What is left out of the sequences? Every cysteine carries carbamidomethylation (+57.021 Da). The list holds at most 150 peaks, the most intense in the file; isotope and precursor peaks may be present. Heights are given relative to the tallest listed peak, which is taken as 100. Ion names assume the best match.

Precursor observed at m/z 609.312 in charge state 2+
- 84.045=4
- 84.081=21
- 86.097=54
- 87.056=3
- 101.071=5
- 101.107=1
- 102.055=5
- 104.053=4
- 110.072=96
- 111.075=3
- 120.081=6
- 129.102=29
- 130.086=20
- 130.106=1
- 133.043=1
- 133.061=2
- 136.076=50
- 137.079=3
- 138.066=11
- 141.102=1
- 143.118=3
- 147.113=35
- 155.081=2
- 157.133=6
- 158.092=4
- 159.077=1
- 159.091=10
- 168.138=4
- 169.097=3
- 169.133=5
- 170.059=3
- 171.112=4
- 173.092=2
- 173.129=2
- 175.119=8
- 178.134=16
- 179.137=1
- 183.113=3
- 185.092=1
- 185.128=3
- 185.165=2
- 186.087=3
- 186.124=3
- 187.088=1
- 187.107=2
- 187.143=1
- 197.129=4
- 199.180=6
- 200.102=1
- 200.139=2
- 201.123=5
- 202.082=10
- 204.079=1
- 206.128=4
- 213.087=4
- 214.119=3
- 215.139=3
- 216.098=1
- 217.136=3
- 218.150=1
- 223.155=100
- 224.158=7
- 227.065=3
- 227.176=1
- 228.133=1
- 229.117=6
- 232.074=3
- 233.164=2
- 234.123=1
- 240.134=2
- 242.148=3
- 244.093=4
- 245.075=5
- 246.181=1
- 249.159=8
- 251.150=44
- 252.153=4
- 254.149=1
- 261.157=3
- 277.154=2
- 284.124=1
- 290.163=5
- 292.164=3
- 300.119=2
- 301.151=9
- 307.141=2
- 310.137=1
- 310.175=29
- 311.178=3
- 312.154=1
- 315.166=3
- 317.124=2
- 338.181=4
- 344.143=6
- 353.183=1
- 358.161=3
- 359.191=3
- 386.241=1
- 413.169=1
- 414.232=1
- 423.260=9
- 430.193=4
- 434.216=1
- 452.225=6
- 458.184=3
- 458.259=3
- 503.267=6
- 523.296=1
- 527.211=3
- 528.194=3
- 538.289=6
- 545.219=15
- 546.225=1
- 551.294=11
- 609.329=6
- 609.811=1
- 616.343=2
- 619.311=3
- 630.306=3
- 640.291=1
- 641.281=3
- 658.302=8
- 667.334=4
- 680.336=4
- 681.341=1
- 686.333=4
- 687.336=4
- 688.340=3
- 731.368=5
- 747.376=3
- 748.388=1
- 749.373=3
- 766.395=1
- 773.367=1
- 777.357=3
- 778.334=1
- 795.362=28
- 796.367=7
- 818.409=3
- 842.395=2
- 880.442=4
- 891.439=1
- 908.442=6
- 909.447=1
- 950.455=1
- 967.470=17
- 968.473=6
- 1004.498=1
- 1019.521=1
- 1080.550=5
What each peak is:
84.045: imm(E-H2O)
84.081: imm(K-NH3)
86.097: imm(L/I)
87.056: imm(N)
101.107: imm(K)
102.055: imm(E)
110.072: imm(H)
111.075: imm(H) isotope
129.102: y_1-H2O+
130.086: y_1-NH3+
130.106: y_1-H2O+ isotope
136.076: imm(Y)
137.079: imm(Y) isotope
147.113: y_1+
173.129: int(IS-CO)
183.113: int(IS-H2O)
186.124: int(NV-CO)
201.123: int(IS)
202.082: int(SN)
214.119: int(NV)
223.155: a_2+
224.158: a_2+ isotope
227.065: int(ED-H2O)
229.117: int(VE)
245.075: int(ED)
249.159: int(IY-CO)
251.150: b_2+
252.153: b_2+ isotope
277.154: int(IY)
292.164: y_2-H2O+
301.151: int(SNV)
310.175: y_2+
311.178: y_2+ isotope
315.166: int(ISN)
338.181: b_3+
344.143: int(VED)
358.161: int(EDI)
414.232: int(ISNV)
423.260: y_3+
430.193: int(SNVE)
434.216: b_4-H2O+
452.225: b_4+
523.296: a_5+
538.289: y_4+
551.294: b_5+
667.334: y_5+
680.336: b_6+
681.341: b_6+ isotope
749.373: y_6-NH3+
766.395: y_6+
777.357: b_7-H2O+
778.334: b_7-NH3+
795.362: b_7+
796.367: b_7+ isotope
880.442: y_7+
908.442: b_8+
909.447: b_8+ isotope
950.455: y_8-NH3+
967.470: y_8+
968.473: y_8+ isotope
1080.550: y_9+
First choice: HISNVEDIYK
Chance of being right: 99%
Mods: none; Calculated mass: 1216.6088 Da; Matched intensity: 72%; Backbone bonds with an ion: 9 of 9; Order not shown by the fragments: none

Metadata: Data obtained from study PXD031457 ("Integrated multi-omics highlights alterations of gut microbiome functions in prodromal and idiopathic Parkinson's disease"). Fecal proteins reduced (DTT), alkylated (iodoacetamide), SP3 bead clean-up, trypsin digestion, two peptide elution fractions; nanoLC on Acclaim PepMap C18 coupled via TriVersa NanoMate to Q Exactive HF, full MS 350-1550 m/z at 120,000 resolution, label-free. Sample conditions: organism: human gut metagenome; material: feces. Enzyme: trypsin. The data come from Q Exactive HF.